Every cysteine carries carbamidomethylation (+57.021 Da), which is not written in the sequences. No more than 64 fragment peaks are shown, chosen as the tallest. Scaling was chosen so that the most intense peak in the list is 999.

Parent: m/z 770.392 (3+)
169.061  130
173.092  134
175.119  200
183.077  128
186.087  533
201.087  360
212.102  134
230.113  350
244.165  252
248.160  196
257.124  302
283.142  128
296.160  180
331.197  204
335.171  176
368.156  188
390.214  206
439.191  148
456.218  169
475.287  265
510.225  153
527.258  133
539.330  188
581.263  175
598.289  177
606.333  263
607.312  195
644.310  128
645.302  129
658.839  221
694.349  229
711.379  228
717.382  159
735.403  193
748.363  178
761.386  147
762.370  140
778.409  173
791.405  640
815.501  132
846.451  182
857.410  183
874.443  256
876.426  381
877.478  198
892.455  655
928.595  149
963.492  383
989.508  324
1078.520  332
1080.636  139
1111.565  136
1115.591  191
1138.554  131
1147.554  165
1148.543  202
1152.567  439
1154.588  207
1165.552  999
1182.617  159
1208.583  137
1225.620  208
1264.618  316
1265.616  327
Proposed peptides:
1) ANAQAAALYK[+43.0058]VSDATGQMNLTK | 99%
Formula: C97H161N29O34S; Calculated mass: 2308.1481 Da; Intensity explained: 55%; Source protein: Macrophage-capping protein (CAPG, P40121); Residues: 244-265; Protein's organism: Homo sapiens; Precursor neutral mass: 2308.154 Da; Order not shown by the fragments: A1-N2, Q4-A5, G16-Q17, N19-L20, T21-K22
Assigned peaks: 1165.552 = y11 | 892.455 = y8 | 791.405 = y7 | 186.087 = b2 | 963.492 = y9 | 230.113 = internal ATG | 1078.520 = y10 | 1265.616 = y12 isotope | 1264.618 = y12 | 257.124 = b3 | 475.287 = y4 | 606.333 = y5 | 874.443 = b9 | 694.349 = b8-NH3 | 711.379 = b8 | 248.160 = y2 | 368.156 = b4-NH3 | 857.410 = b9-NH3 | 846.451 = a9 | 598.289 = b7 | 335.171 = internal YK[+43.0058] | 581.263 = b7-NH3 | 456.218 = b5 | 510.225 = b6-NH3 | 439.191 = b5-NH3 | 173.092 = internal AT | 212.102 = internal ATG-H2O | 527.258 = b6 | 169.061 = b2-NH3

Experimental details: Sample from Homo sapiens. Sample conditions: strain: LoVo. Cleaved with trypsin. MS/MS fragmentation: HCD.